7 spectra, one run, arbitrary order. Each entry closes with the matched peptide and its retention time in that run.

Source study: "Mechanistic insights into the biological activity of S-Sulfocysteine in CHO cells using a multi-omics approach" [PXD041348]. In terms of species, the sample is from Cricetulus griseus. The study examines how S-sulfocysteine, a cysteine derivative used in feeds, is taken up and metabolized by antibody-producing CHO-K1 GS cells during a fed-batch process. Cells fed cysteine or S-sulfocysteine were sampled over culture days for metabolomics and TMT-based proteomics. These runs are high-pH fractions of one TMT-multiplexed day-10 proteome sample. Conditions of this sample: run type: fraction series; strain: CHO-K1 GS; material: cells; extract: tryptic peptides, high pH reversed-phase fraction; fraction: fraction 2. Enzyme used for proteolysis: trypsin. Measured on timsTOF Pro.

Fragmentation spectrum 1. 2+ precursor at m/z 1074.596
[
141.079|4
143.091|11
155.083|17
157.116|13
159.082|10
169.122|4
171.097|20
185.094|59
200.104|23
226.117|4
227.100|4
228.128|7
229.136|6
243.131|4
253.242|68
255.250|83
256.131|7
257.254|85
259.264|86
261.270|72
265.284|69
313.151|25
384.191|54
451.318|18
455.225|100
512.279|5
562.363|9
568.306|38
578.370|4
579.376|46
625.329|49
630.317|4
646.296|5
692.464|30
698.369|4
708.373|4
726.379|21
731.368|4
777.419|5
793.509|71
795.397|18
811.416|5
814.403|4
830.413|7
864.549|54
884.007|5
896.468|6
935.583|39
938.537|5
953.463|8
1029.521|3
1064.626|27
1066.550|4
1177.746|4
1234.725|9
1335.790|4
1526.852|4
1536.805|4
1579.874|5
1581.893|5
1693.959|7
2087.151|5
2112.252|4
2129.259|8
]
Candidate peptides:
1. (+42.01)-AAAGAALGTSTGLEAATLQK(+304.21) (near certain, 99%)
Fragment assignments: y1 +K(+304.21) at 451.318, y2 +Q at 579.376, y3 +L at 692.464, y4 +T at 793.509, y5 +A at 864.549, y6 +A at 935.583, y7 +E at 1064.626, y9 +GL at 1234.725, y10 +T at 1335.790, y14 at 1693.959, b2 +(+42.01)-AA at 185.094, b3 +A at 256.131, b4 +G at 313.151, b5 +A at 384.191, b6 +A at 455.225, b7 +L at 568.306, b8 +G at 625.329, b9 +T at 726.379, y2-NH3 at 562.363, y17-NH3²⁺ at 938.537, b9-H2O at 708.373, b10-H2O at 795.397, b12-H2O at 953.463, b13-H2O at 1066.550, AAG internal at 200.104
Retention time: 132.3 min

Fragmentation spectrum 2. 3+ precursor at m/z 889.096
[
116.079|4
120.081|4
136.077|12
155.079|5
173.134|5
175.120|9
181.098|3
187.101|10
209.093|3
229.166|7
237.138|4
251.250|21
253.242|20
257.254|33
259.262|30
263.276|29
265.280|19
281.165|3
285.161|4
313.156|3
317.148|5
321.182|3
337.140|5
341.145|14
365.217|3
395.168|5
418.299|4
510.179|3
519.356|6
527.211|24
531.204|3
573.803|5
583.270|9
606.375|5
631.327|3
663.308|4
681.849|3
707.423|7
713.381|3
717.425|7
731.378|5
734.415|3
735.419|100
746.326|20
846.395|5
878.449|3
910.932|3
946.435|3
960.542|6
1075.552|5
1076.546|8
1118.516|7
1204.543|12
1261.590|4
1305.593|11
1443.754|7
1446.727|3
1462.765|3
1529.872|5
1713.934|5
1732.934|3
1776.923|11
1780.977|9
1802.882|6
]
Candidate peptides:
1. (+304.21)-ITSEPQDADVTSGNTVYFTC(+57.02)R (near certain, 99%)
Fragment assignments: y1 +R at 175.120, y4 +FTC(+57.02) at 583.270, y5 +Y at 746.326, y7 +TV at 946.435, y10 +SGN at 1204.543, y11 +T at 1305.593, b1 +(+304.21)-I at 418.299, b2 +T at 519.356, b3 +S at 606.375, b4 +E at 735.419, b6 +PQ at 960.542, b7 +D at 1075.552, b11-H2O at 1443.754, b15-H2O at 1802.882, a4 at 707.423, PQD internal at 341.145, PQDAD internal at 527.211, imm F at 120.081, imm Y at 136.077
Retention time: 106.8 min

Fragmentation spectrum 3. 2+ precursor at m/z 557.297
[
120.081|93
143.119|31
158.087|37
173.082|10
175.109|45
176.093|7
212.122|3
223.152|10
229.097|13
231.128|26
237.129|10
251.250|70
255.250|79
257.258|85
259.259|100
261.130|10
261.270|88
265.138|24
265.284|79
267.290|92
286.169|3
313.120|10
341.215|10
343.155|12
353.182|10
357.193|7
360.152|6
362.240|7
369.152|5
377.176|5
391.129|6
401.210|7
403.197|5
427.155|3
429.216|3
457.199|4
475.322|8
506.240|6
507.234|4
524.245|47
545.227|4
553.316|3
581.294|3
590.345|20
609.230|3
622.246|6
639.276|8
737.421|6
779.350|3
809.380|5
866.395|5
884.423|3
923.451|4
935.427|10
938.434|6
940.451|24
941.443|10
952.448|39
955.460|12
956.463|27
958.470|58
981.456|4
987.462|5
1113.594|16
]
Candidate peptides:
1. (+304.21)-GLDFSDR (very likely, 90%)
Fragment assignments: y3 +SDR at 377.176, y4 +F at 524.245, y5 +D at 639.276, b1 +(+304.21)-G at 362.240, b2 +L at 475.322, b3 +D at 590.345, b4 +F at 737.421, y3-NH3 at 360.152, y4-H2O at 506.240, y5-NH3 at 622.246, parent at 1113.594, imm F at 120.081
Retention time: 76.5 min

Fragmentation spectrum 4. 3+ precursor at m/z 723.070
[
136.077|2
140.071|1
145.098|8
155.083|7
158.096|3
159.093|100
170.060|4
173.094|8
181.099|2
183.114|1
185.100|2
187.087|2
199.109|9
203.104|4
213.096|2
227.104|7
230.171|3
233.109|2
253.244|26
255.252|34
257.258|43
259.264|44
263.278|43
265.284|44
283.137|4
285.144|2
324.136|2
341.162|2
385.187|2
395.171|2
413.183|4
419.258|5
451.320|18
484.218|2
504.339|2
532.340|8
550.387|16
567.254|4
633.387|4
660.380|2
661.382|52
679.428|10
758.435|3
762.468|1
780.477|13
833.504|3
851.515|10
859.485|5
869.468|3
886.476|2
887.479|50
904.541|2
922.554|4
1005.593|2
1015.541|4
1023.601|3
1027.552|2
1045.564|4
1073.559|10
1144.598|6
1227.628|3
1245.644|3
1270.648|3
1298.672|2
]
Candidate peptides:
1. (+304.21)-NLEPEWATAATEVK(+304.21) (near certain, 99%)
Fragment assignments: y1 +K(+304.21) at 451.320, y2 +V at 550.387, y3 +E at 679.428, y4 +T at 780.477, y5 +A at 851.515, y6 +A at 922.554, y7 +T at 1023.601, b1 +(+304.21)-N at 419.258, b2 +L at 532.340, b3 +E at 661.382, b4 +P at 758.435, b5 +E at 887.479, b6 +W at 1073.559, b7 +A at 1144.598, b8 +T at 1245.644, y4-H2O at 762.468, y5-H2O at 833.504, y6-H2O at 904.541, y7-H2O at 1005.593, b5-H2O at 869.468, b8-H2O at 1227.628, b9-H2O at 1298.672, a3 at 633.387, a5 at 859.485, a6 at 1045.564, AT-CO internal at 145.098, AT-H2O internal at 155.083, AT internal at 173.094, EP-CO internal at 199.109, EP internal at 227.104, PEW-H2O internal at 395.171, PEW internal at 413.183, PEWA internal at 484.218, imm W at 159.093
Retention time: 123.3 min

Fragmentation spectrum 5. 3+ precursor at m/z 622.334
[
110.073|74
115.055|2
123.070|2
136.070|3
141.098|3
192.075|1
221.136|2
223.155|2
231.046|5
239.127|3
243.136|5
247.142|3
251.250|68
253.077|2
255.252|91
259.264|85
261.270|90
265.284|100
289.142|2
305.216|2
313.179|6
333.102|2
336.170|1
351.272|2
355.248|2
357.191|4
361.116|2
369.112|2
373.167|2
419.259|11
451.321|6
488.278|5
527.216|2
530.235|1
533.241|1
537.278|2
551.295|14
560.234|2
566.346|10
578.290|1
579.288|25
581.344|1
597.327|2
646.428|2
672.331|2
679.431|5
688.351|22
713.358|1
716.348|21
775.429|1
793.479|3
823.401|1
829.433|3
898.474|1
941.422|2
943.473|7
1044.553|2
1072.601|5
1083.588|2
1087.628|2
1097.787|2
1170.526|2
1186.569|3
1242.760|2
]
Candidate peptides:
1. (+304.21)-NC(+57.02)HLNENIDK(+304.21) (near certain, 99%)
Fragment assignments: y1 +K(+304.21) at 451.321, y2 +D at 566.346, y3 +I at 679.431, y4 +N at 793.479, b1 +(+304.21)-N at 419.259, b2 +C(+57.02) at 579.288, b3 +H at 716.348, b4 +L at 829.433, b5 +N at 943.473, b7 +EN at 1186.569, a2 at 551.295, a3 at 688.351, imm H at 110.073, cleaved tag at 305.216
Retention time: 62.0 min

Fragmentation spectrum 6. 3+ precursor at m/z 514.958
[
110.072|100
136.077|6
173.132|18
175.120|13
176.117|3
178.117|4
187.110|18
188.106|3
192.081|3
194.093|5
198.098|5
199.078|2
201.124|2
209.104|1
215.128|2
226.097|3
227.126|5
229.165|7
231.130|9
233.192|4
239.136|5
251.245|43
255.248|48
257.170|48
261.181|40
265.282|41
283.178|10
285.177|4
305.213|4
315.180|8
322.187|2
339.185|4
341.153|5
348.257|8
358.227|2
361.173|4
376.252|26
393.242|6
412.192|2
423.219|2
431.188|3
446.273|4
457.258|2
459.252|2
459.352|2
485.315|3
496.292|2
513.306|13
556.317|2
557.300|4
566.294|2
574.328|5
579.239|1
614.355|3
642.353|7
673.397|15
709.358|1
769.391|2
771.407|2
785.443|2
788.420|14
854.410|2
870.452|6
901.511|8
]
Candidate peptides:
1. (+304.21)-AHEIDVQSIAR (near certain, 99%)
Fragment assignments: y1 +R at 175.120, y4 +SIA at 446.273, y5 +Q at 574.328, y6 +V at 673.397, y7 +D at 788.420, y8 +I at 901.511, b1 +(+304.21)-A at 376.252, b2 +H at 513.306, b3 +E at 642.353, b5 +ID at 870.452, y4-NH3²⁺ at 215.128, y5-H2O at 556.317, y5-NH3 at 557.300, y7-NH3 at 771.407, a1 at 348.257, a2 at 485.315, a3 at 614.355, imm H at 110.072, cleaved tag at 305.213
Retention time: 71.6 min

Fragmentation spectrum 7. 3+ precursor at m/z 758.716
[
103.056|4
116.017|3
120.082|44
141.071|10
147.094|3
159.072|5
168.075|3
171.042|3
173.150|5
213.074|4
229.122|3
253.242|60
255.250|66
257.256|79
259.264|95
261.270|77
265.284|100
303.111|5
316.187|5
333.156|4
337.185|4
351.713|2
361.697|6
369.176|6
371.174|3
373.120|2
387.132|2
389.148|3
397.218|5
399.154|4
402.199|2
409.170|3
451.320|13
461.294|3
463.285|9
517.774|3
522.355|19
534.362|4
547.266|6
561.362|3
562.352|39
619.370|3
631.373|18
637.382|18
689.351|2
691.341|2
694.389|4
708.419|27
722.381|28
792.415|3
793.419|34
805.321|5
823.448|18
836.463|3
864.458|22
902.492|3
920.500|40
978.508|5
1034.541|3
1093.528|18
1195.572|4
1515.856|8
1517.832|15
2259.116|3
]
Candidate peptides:
1. (+304.21)-GTVC(+57.02)AANDFNPDADAK(+304.21) (near certain, 99%)
Fragment assignments: y1 +K(+304.21) at 451.320, y2 +A at 522.355, y3 +D at 637.382, y4 +A at 708.419, y5 +D at 823.448, y6 +P at 920.500, y7 +N at 1034.541, y7²⁺ at 517.774, b2 +(+304.21)-GT at 463.285, b3 +V at 562.352, b4 +C(+57.02) at 722.381, b5 +A at 793.419, b6 +A at 864.458, b7 +N at 978.508, b8 +D at 1093.528, y3-H2O at 619.370, y6-H2O at 902.492, a3 at 534.362, a4 at 694.389, a6 at 836.463, C(+57.02)AA internal at 303.111, PDAD internal at 399.154, imm F at 120.082
Retention time: 90.3 min